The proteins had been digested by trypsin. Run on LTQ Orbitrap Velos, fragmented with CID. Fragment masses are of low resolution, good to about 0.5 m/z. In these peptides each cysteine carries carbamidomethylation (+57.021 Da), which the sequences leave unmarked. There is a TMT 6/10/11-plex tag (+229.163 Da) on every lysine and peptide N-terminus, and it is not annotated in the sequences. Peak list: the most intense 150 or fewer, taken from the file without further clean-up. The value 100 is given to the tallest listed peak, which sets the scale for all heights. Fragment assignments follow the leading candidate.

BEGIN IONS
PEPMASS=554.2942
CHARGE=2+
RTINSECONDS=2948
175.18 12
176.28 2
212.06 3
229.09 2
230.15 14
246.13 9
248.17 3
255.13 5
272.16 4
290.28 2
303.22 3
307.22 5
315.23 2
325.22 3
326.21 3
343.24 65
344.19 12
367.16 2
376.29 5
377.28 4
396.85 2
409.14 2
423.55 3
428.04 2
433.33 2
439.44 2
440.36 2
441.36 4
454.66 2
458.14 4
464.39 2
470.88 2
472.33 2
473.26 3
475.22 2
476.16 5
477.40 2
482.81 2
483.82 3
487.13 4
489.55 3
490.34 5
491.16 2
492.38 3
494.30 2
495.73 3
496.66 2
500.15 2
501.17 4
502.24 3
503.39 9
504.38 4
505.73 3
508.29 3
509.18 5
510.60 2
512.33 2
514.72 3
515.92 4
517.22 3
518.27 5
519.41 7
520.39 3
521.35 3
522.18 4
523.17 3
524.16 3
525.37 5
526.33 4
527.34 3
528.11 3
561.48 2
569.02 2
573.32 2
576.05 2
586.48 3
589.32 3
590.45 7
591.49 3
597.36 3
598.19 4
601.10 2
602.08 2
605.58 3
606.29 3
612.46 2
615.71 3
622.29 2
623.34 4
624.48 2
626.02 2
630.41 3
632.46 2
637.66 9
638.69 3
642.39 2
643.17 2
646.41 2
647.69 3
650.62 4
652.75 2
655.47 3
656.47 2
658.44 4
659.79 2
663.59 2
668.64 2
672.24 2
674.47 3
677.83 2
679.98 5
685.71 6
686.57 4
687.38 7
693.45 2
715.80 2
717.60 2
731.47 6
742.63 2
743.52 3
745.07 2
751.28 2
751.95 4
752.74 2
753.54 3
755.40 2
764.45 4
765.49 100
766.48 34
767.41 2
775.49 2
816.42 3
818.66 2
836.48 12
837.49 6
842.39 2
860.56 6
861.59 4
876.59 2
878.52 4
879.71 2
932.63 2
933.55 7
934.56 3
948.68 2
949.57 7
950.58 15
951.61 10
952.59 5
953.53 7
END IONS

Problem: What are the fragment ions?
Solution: y1+ +R 175.18 | y2+ +P 272.16 | y3+ +A 343.24 | b2+ +LC 503.39 | b5+ +FDA 836.48 | b6+ +P 933.55 | y6+ or b4+ 765.49 | b5+ 13C 837.49 | b6+ 13C 934.56

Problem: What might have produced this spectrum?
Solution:
- LCFDAPR (prob. 0.95)

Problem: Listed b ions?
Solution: b2, b5 and b6.

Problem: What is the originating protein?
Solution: RNA helicase (PECAL_3P13670, A0A8J2WXH2), residues 190 to 196; the same sequence is also encoded elsewhere (other genes: 2).

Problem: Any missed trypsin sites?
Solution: Missed cleavages: none.